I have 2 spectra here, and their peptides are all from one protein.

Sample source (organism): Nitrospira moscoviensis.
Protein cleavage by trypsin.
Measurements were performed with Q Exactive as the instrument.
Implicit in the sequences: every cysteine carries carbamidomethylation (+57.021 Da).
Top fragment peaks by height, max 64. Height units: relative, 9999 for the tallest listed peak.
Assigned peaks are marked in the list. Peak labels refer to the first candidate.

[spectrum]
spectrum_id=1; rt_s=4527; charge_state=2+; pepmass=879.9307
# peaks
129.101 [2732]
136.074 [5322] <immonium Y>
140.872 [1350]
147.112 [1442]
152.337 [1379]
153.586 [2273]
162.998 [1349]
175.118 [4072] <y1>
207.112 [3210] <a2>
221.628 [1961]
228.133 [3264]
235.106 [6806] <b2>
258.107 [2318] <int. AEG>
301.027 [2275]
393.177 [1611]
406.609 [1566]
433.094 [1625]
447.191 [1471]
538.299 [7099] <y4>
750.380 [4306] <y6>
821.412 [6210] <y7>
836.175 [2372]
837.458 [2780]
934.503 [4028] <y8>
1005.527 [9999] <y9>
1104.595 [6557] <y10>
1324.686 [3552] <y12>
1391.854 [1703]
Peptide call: YAAEGYVAIAPDLYSR (99%)

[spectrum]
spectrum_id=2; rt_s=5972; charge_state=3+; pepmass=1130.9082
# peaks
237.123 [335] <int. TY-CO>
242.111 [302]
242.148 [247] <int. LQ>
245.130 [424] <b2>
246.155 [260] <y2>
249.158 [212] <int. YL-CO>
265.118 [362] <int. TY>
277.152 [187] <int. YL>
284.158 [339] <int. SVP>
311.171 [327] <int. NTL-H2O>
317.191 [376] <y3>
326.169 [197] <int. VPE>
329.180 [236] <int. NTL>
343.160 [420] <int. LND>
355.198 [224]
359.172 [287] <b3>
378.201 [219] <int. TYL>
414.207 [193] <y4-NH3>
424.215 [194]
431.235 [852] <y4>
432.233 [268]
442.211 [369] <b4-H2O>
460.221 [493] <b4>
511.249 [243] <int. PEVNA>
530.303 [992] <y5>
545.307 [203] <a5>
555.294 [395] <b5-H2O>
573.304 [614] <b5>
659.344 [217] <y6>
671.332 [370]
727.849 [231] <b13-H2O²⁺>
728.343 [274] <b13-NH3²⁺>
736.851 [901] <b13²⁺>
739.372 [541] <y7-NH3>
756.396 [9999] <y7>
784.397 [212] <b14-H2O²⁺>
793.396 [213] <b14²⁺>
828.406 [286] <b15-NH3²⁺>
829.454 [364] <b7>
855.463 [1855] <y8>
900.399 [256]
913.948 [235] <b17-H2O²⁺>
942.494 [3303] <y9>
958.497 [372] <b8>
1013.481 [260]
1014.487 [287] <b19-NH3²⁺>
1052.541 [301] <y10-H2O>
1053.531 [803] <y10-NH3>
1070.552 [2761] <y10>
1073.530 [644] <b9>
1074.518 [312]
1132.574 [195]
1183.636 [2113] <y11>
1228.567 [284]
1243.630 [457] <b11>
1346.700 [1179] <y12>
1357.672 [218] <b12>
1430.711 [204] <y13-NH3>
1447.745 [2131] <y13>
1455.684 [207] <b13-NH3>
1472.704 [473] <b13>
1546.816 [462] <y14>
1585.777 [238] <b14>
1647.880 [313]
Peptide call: LMNTLKQEDGLNDLSATVTYLQSVPEVNAAR (99%)

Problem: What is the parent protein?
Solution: Dienelactone hydrolase-like enzyme (NITMOv2_1414, A0A0K2GA41).

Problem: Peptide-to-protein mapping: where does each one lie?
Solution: YAAEGYVAIAPDLYSR (56-71), LMNTLKQEDGLNDLSATVTYLQSVPEVNAAR (86-116).

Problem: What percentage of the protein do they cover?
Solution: The peptides include 47 of the 235 residues of the protein (20%).